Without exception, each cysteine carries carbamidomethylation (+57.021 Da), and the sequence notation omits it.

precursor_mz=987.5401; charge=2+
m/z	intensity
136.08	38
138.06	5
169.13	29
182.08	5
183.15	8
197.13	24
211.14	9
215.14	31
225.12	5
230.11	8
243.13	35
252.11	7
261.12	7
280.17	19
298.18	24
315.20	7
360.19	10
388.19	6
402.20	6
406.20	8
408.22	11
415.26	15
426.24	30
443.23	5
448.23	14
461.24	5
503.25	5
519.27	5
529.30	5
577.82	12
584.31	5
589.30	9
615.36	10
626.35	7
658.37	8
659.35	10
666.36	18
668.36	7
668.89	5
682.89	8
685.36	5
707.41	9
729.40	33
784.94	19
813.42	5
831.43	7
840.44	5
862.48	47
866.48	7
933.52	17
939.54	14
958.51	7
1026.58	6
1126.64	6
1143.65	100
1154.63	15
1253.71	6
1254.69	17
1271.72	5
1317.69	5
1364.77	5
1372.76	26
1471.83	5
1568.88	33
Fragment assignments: 136.08 -> imm. Y, 169.13 -> int. PV-CO, 183.15 -> int. PL-CO, 197.13 -> int. PV, 211.14 -> int. PL, 215.14 -> a2, 225.12 -> b2-H2O, 230.11 -> int. TQ, 243.13 -> b2, 252.11 -> int. HN, 261.12 -> int. YP, 280.17 -> int. PVT-H2O, 298.18 -> int. PVT, 360.19 -> int. YPV, 388.19 -> b3-H2O, 406.20 -> b3, 415.26 -> y4, 426.24 -> int. PVTQ, 448.23 -> int. PVHN, 461.24 -> int. YPVT, 503.25 -> b4, 529.30 -> y5, 584.31 -> b5-H2O, 615.36 -> int. PLAPVH, 658.37 -> int. PVHNPI, 666.36 -> y6, 685.36 -> b6-H2O, 784.94 -> y15^2+, 813.42 -> b7-H2O, 831.43 -> b7, 862.48 -> y8, 866.48 -> y16^2+, 933.52 -> y9, 1126.64 -> y11-NH3, 1143.65 -> y11, 1253.71 -> y12-H2O, 1254.69 -> y12-NH3, 1271.72 -> y12, 1372.76 -> y13, 1471.83 -> y14, 1568.88 -> y15
First choice: Q(+0.98)IYPVTQPLAPVHNPISV (0.99)
Molecular formula: C92H144N22O26; Source protein: Beta-casein (CSN2, P05814); Position in protein: 209-226; Measured neutral mass: 1973.066 Da

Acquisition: Sample origin: Homo sapiens. Sample conditions: material: breast milk. Note that fragmentation was by HCD.